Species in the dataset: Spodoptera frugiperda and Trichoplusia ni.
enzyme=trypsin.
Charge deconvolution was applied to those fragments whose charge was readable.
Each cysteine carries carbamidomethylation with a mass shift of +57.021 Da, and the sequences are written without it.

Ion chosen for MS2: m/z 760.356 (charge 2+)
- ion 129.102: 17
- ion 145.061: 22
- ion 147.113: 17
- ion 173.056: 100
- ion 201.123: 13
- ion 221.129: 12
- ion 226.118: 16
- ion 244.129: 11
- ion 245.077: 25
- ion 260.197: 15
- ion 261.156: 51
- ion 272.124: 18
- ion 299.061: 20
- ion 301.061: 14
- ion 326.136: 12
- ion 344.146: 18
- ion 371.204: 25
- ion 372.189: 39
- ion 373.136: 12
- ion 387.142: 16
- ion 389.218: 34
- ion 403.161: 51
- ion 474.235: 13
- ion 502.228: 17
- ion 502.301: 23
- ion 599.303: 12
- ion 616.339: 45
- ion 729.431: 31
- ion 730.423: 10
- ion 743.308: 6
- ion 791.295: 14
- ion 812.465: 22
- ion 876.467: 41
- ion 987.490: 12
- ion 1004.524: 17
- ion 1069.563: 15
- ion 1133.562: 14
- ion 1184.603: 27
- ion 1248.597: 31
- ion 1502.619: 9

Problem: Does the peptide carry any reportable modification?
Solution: Yes, it is modified: carbamylation on the N-terminus and oxidation on M6.

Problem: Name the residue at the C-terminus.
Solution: K, that is, lysine.

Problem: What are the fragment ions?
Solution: 147.113 y1; 261.156 y2; 389.218 y3; 502.301 y4; 616.339 y5; 729.431 y6; 876.467 y7; 1004.524 y8; 1133.562 y9; 1248.597 y10; 173.056 b1; 272.124 b2; 791.295 b6; 129.102 y1-H2O; 371.204 y3-H2O; 372.189 y3-NH3; 812.465 y7-CH4SO; 987.490 y8-NH3; 1069.563 y9-CH4SO; 1184.603 y10-CH4SO; 145.061 a1; 244.129 a2; 245.077 int(DE); 326.136 int(VDE-H2O); 344.146 int(VDE); 373.136 int(DEQ)

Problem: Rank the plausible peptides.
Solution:
  [Carbamyl]-EVDEQM[Oxidation]LNIQNK (highly likely)

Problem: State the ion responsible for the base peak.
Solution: m/z 173.056 is labelled b1, which refers to the first residue (E), charge 1+.

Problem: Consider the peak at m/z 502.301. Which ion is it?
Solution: The peak at m/z 502.301 is y4: the last 4 residues (IQNK), charge 1+.

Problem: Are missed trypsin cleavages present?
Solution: Missed sites: 0.